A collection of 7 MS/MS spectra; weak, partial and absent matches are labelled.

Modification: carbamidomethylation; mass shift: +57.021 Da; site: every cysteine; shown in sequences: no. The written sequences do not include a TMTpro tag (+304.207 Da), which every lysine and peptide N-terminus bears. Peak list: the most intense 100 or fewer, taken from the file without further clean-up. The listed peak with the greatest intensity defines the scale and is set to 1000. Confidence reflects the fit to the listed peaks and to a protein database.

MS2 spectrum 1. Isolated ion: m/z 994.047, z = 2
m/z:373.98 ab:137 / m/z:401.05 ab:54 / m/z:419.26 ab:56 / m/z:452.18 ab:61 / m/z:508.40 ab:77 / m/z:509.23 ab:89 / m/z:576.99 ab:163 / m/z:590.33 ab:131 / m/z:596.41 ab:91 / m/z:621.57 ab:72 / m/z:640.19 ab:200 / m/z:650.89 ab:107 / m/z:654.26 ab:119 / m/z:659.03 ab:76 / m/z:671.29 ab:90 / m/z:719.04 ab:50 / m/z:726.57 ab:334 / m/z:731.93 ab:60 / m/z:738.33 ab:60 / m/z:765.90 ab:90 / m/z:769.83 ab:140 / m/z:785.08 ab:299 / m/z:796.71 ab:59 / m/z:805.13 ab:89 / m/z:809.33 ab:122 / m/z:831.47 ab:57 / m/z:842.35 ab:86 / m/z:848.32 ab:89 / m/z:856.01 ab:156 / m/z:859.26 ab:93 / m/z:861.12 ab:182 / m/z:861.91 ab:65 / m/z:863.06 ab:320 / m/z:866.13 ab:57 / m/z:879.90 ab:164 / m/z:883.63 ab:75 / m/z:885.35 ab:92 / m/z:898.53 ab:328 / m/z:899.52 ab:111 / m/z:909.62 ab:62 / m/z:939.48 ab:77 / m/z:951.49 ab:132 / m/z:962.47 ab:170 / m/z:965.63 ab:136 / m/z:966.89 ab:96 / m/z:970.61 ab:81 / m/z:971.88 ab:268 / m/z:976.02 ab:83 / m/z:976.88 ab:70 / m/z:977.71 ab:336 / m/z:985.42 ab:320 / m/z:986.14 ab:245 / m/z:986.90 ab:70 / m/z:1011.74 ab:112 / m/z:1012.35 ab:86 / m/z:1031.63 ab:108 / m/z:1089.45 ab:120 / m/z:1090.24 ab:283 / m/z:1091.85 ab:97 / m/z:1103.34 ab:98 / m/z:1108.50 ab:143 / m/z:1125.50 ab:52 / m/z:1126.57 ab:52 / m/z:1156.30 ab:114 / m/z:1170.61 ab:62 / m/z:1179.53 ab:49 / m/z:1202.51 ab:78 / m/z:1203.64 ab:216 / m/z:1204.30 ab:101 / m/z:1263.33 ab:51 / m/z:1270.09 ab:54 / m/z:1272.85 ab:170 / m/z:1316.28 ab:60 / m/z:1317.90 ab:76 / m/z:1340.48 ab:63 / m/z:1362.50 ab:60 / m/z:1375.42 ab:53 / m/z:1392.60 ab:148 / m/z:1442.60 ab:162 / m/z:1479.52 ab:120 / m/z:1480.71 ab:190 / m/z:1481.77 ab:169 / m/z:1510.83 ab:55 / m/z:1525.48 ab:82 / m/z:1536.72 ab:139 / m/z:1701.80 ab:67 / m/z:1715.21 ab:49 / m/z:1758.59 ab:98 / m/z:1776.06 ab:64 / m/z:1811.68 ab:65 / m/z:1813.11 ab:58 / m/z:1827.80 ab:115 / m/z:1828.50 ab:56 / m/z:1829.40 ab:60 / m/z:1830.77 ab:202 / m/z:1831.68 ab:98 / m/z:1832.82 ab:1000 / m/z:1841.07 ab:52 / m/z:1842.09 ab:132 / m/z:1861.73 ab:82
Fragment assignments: none
Assignment: no confident match

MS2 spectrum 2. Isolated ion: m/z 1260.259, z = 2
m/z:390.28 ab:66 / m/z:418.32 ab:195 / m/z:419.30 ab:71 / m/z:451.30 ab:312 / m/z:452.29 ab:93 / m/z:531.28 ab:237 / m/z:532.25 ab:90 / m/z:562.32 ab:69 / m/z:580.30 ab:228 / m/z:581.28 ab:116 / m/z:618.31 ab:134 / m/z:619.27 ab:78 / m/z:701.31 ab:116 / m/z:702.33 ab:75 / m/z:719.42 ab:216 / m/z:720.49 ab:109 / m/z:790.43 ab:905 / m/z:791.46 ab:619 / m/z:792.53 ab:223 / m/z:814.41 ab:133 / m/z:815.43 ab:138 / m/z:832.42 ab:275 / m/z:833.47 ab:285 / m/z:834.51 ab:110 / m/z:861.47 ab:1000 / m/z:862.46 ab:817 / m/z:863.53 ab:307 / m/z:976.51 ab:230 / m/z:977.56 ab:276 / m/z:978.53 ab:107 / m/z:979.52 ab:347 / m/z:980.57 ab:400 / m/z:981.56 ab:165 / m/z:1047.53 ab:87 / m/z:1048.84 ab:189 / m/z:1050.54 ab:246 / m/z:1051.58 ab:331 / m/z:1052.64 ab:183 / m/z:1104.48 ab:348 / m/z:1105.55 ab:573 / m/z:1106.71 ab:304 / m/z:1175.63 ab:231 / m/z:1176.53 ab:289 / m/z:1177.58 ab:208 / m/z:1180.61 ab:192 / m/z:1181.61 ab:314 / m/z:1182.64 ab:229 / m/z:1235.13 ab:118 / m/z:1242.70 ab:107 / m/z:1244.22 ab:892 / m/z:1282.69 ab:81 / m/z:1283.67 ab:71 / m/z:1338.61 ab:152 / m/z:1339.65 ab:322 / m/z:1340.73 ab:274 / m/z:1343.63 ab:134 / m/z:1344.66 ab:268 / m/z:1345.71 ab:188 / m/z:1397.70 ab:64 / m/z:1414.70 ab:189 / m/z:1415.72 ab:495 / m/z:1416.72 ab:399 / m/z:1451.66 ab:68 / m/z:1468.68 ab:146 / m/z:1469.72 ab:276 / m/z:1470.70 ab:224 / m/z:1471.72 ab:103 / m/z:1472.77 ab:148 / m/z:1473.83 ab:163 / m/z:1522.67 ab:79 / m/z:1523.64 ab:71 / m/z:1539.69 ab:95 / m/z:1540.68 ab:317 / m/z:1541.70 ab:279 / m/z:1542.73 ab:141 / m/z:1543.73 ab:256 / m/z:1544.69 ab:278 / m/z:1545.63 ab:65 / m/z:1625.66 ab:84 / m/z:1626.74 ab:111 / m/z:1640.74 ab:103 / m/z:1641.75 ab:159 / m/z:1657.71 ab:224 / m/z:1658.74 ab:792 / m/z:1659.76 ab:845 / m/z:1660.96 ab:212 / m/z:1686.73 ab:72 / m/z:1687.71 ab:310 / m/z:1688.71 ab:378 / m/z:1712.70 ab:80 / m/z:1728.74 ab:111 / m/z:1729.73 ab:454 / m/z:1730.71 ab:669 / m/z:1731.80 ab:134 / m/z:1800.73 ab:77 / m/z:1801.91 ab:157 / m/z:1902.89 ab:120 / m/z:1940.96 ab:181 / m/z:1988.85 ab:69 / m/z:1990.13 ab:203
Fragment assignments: none
Assignment: unassigned

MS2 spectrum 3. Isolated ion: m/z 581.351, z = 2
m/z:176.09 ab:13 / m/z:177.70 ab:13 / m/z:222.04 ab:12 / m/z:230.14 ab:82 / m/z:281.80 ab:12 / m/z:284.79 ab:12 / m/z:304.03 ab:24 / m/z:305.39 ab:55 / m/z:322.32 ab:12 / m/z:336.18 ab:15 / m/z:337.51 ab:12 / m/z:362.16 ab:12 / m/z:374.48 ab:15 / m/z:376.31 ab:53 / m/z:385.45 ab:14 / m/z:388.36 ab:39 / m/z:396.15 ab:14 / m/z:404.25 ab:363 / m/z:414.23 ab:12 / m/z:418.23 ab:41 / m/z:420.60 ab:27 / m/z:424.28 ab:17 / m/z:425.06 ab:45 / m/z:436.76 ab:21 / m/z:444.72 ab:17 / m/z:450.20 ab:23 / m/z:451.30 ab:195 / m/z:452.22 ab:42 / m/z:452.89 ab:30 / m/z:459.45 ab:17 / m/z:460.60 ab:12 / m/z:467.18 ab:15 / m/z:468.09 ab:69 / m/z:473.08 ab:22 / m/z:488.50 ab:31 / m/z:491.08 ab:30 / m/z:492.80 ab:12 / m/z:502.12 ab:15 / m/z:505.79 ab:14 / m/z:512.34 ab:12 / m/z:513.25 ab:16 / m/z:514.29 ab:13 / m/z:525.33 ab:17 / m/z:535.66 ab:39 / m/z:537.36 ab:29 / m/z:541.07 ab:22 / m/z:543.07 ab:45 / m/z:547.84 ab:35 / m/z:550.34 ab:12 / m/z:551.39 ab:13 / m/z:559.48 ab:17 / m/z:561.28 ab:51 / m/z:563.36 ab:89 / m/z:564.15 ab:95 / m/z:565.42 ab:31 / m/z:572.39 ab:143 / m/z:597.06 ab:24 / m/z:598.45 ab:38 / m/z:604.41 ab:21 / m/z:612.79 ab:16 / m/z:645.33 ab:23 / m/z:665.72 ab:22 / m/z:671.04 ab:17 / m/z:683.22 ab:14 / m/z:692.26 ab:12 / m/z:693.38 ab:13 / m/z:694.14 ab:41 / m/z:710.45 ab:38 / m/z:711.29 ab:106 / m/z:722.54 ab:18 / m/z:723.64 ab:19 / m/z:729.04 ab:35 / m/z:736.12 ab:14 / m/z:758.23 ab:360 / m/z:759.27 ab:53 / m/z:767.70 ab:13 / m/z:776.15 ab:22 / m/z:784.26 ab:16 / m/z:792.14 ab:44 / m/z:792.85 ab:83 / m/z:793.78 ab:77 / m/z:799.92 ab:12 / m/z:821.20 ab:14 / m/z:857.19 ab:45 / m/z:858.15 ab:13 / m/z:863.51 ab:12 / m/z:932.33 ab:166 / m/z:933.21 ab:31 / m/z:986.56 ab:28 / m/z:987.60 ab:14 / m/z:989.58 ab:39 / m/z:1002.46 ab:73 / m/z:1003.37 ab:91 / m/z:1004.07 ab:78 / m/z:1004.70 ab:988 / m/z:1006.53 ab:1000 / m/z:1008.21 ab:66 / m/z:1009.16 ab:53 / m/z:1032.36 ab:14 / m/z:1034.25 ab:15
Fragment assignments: none
Assignment: unidentified

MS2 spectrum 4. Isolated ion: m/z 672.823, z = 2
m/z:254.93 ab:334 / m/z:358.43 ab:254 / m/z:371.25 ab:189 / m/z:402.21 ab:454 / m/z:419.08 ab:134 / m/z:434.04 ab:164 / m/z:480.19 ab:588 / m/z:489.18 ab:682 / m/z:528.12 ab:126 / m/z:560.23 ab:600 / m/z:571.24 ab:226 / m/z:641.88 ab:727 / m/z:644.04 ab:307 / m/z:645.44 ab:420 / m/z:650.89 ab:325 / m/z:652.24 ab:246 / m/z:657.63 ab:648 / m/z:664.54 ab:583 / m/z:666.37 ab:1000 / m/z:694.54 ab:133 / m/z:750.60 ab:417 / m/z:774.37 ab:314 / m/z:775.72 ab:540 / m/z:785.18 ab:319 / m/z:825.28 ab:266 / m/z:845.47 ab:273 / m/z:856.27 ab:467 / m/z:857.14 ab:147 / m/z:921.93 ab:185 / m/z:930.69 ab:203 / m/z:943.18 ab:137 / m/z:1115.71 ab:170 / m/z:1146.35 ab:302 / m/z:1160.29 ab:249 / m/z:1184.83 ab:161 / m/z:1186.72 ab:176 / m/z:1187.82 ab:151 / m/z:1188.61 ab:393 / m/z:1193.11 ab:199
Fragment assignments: none
Assignment: not identified

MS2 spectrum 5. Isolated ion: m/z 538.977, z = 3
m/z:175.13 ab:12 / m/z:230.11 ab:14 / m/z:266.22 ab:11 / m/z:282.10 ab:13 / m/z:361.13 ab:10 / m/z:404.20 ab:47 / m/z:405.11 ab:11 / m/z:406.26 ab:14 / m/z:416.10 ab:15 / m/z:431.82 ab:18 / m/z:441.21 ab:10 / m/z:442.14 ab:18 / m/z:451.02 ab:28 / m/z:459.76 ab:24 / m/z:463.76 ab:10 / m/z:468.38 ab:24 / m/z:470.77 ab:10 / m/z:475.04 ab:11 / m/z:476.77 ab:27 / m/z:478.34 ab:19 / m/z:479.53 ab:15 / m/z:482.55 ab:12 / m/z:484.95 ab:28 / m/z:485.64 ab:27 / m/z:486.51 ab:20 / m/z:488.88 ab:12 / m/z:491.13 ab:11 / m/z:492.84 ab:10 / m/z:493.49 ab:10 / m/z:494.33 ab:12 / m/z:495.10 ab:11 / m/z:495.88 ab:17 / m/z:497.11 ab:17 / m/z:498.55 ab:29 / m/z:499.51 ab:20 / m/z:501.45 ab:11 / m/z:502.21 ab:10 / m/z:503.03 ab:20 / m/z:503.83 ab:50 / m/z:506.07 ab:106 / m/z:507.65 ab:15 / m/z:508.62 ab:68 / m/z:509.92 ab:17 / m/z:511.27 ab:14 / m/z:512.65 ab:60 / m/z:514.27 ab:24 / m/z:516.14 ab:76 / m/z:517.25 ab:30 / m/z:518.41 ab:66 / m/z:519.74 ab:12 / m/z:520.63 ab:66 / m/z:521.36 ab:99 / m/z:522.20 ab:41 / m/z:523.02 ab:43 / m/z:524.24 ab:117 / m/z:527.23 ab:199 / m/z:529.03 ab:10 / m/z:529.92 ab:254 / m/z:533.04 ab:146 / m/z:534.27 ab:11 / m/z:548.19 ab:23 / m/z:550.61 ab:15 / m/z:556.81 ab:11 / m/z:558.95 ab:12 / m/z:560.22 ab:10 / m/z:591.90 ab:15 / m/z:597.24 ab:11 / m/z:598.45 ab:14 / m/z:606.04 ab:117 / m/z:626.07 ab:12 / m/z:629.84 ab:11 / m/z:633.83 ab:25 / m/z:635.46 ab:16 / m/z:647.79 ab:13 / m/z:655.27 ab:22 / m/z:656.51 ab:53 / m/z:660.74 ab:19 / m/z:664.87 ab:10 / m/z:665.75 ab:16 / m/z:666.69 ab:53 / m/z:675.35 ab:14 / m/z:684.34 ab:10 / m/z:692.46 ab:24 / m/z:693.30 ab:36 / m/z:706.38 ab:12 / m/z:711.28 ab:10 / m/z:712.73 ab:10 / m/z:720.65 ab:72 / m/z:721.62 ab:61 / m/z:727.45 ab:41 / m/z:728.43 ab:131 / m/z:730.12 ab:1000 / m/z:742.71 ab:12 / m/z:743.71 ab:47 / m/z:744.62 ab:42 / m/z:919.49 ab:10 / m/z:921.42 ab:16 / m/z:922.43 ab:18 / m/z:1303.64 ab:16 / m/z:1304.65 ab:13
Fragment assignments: none
Assignment: unknown

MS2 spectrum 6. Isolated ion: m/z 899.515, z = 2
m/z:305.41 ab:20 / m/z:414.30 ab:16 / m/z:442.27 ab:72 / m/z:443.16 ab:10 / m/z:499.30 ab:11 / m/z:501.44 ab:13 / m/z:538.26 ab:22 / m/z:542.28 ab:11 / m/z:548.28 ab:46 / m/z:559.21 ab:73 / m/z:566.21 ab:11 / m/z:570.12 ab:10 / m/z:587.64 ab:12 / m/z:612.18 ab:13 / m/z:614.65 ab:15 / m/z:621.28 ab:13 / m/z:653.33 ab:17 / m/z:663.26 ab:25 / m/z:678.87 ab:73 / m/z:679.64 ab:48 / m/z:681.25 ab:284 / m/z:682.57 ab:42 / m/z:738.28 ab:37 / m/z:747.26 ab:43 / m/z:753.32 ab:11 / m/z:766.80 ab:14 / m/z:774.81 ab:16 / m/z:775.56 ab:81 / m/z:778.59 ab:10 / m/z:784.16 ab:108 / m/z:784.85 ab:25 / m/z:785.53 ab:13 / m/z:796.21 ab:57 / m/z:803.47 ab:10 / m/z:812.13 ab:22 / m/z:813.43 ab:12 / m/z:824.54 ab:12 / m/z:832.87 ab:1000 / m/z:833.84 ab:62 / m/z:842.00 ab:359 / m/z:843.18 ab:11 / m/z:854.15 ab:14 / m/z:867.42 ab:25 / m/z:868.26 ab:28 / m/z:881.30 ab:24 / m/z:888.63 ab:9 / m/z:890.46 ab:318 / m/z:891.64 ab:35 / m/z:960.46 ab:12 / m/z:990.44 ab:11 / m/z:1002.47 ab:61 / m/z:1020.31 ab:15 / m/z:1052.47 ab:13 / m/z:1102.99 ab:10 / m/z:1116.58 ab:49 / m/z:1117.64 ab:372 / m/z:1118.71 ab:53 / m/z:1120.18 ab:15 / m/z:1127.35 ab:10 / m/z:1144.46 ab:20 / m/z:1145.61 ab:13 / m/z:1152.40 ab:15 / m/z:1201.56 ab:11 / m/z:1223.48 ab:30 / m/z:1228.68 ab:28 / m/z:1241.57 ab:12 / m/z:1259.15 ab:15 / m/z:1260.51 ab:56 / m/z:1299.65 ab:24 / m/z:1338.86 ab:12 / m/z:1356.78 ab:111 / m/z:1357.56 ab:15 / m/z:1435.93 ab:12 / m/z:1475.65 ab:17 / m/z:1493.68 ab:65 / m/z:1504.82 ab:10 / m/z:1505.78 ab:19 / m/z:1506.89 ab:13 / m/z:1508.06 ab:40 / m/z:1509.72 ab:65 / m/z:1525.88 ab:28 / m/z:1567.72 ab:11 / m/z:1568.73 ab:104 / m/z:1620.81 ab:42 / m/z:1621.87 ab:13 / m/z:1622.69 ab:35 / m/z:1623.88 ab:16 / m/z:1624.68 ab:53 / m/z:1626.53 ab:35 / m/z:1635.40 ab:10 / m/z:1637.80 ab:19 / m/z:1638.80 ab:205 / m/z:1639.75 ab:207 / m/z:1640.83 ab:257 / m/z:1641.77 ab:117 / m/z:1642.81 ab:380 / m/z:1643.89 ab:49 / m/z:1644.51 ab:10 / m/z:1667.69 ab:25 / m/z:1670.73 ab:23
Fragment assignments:
- 681.25: y3
- 796.21: y4
- 1228.68: y5
- 1299.65: y6
- 1356.78: y7
- 678.87: y7^2
- 442.27: b1
- 1002.47: b4
- 1117.64: b5
- 775.56: b6^2
- 832.87: b7^2
- 663.26: y3-18
- 890.46: parent-18^2
- 443.16: b1 13C
- 1118.71: b5 13C
Assignment: HGAKDKDD
Est. probability: 0.90
Molecular formula: C59[13C]21H131N15[15N]6O24 | Theoretical neutral mass: 1797.0202 Da | Backbone bonds with an ion: 7 of 7

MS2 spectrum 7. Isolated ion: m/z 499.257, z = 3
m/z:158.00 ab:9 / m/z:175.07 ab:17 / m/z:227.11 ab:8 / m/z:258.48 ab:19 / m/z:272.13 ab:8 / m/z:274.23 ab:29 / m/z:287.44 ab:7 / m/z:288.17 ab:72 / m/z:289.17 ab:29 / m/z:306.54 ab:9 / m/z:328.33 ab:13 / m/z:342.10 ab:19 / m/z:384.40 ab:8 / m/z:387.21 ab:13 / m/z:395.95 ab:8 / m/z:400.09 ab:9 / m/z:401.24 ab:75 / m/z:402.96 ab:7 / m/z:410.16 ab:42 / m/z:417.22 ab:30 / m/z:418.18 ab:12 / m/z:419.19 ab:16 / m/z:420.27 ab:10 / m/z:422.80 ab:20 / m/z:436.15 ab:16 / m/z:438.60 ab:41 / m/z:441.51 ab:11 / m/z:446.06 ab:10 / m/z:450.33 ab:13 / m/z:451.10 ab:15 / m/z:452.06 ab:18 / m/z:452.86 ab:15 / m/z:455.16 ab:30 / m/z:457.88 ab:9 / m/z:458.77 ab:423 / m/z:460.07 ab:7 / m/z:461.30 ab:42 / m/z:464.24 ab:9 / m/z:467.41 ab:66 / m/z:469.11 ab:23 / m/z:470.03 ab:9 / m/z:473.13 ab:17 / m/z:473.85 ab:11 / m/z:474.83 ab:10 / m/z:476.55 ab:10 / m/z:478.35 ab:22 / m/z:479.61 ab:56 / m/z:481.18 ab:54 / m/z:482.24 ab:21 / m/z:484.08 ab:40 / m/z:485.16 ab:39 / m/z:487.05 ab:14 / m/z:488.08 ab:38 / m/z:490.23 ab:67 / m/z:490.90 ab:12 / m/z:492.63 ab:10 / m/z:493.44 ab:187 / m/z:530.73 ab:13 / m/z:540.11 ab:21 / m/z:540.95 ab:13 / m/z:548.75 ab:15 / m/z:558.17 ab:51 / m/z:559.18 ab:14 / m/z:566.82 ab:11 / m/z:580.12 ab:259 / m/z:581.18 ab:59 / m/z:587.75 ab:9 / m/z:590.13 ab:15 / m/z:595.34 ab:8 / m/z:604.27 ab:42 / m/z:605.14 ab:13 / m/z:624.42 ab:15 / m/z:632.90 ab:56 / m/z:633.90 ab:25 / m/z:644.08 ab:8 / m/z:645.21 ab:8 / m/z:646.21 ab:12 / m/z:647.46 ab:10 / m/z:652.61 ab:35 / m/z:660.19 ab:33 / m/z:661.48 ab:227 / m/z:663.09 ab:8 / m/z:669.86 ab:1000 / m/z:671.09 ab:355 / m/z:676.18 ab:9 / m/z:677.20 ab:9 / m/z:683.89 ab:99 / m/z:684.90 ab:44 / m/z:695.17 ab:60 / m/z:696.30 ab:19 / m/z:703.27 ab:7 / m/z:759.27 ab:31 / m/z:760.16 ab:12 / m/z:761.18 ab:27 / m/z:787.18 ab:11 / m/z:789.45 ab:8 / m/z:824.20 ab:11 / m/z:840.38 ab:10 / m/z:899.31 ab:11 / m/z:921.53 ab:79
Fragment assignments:
- 417.22: y4
- 580.12: y5
- 695.17: y6
- 461.30: y8^2
- 288.17: b2^2
- 401.24: b4^2
- 458.77: b5^2
- 540.11: b6^2
- 604.27: b7^2
- 632.90: b8^2
- 661.48: b9^2
- 493.44: parent-18^3
- 581.18: y5 13C
- 696.30: y6 13C
Assignment: NRPEDYQGGR
Est. probability: 0.98
Molecular formula: C56[13C]7H99N19[15N]2O21 | Theoretical neutral mass: 1494.7500 Da | Backbone bonds with an ion: 7 of 9 | Protein: Protein disulfide-isomerase A6 (PDIA6, Q15084)

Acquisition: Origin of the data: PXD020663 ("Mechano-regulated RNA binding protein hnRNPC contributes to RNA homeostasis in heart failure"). The material is from Homo sapiens. The study asks how extracellular matrix remodelling in heart failure changes the RNA-binding protein hnRNPC, its localisation to the sarcomeric Z-disk, and alternative splicing. The proteomics part uses hnRNPC immunoprecipitation and TMT-labelled quantitative proteomics. Protease: trypsin. How were the spectra acquired? On Orbitrap Fusion Lumos, using CID. Fragments were measured at unit resolution, so match them within 0.5 m/z.